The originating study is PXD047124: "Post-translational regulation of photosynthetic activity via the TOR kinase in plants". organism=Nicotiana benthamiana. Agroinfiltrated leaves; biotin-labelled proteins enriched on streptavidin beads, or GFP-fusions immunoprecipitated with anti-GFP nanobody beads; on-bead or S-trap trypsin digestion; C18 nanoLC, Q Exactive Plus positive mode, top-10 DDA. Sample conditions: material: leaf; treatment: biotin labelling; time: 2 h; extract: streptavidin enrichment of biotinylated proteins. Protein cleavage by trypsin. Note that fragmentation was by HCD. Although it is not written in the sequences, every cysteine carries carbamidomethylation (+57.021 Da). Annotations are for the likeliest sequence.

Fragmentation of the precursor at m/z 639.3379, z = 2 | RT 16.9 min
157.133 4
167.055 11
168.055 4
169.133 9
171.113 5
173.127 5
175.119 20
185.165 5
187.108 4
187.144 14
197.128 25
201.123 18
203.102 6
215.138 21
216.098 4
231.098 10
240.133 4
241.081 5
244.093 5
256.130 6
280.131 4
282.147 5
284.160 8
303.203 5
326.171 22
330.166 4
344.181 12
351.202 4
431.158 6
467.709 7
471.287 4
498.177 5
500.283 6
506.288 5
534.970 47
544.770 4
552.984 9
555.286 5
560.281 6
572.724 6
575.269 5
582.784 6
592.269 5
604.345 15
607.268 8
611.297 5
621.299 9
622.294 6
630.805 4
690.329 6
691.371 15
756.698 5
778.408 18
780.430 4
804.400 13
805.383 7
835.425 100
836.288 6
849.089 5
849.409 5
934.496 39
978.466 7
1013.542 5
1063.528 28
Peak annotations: 173.127 is SL-CO internal, 175.119 is y1, 187.144 is a2, 197.128 is b2-H2O, 201.123 is SL internal, 203.102 is TE-CO internal, 215.138 is b2, 231.098 is TE internal, 326.171 is b3-H2O, 330.166 is TEV internal, 344.181 is b3, 500.283 is y4-NH3, 604.345 is y5, 691.371 is y6, 778.408 is y7, 835.425 is y8, 934.496 is y9, 1063.528 is y10
Proposed sequence: LTEVGSSSLQTR, probability 99%
Formula: C52H92N16O21
Calculated monoisotopic mass: 1276.6623 Da
Explained intensity: 55%
Bonds covered: 7 of 11
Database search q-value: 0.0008
Precursor neutral mass: 1276.661 Da